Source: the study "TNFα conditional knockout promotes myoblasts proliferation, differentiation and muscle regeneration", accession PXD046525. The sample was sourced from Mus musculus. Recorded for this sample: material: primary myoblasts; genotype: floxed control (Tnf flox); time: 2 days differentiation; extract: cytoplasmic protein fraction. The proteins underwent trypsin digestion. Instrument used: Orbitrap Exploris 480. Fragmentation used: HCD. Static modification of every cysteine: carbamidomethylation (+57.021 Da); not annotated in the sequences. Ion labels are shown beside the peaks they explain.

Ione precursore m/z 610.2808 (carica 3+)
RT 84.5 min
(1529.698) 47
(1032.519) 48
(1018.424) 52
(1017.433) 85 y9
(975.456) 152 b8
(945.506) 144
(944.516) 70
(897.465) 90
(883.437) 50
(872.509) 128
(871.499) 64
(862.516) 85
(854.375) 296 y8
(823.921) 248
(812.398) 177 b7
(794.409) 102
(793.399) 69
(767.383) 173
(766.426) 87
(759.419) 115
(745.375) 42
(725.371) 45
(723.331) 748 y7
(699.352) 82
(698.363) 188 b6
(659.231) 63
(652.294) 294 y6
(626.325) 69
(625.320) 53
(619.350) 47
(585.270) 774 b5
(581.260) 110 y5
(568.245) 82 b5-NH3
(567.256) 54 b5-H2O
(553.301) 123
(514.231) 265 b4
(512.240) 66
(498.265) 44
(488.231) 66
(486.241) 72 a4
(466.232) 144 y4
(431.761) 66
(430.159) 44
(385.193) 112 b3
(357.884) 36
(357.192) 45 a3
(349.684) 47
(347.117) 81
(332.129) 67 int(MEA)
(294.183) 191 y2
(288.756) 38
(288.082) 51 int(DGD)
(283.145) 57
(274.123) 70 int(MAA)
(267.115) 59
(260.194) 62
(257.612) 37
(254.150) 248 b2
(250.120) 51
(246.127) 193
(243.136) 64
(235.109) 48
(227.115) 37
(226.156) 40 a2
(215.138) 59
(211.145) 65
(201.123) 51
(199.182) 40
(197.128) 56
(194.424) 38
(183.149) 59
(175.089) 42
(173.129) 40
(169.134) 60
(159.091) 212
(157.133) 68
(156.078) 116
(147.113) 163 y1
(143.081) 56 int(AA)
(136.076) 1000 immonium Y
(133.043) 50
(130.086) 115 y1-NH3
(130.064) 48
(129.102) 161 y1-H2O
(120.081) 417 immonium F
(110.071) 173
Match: [+26.0157]-LNMEAINYMAADGDFK
Posterior probability: 85%
Precursor mass error: +1.9 ppm; Matched intensity: 59%; Cleavages seen: 13 of 15; Species: Mus musculus; Residues whose order the peaks leave open: L1-N2, G13-D14